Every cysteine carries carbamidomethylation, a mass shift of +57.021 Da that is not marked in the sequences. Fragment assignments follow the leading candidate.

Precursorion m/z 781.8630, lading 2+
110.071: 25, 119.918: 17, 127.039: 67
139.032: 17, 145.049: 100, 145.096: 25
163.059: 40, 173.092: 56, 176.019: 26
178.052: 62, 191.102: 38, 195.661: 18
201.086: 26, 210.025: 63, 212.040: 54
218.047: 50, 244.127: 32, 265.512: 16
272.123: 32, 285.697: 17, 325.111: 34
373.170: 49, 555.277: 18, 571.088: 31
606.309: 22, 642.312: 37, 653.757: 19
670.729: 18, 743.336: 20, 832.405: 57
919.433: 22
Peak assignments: y8 at 832.405, b2 at 173.092, b4 at 373.170, y2 at 191.102, internal AAE at 272.123, b3 at 244.127, a2 at 145.096, y9 at 919.433, y6 at 606.309, internal PEKAE at 555.277
Likeliest peptide: TAAEAEASPEKAESTA, probability 90%
Mods: none; Chemical formula: C63H103N17O29; Error: +0.4 ppm; Matched intensity: 32%; Backbone bonds with an ion: 7 of 15; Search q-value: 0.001; Protein: Small ribosomal subunit protein bS16m (mRpS16, Q9V6Y3); Protein's organism: Drosophila melanogaster; Precursor neutral mass: 1561.711 Da

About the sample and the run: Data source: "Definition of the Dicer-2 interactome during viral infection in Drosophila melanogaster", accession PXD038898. The sample under study is from Drosophila melanogaster. Conditions of this sample: material: whole adult flies; extract: anti-GFP immunoprecipitate. Digested with trypsin. The data come from Q Exactive.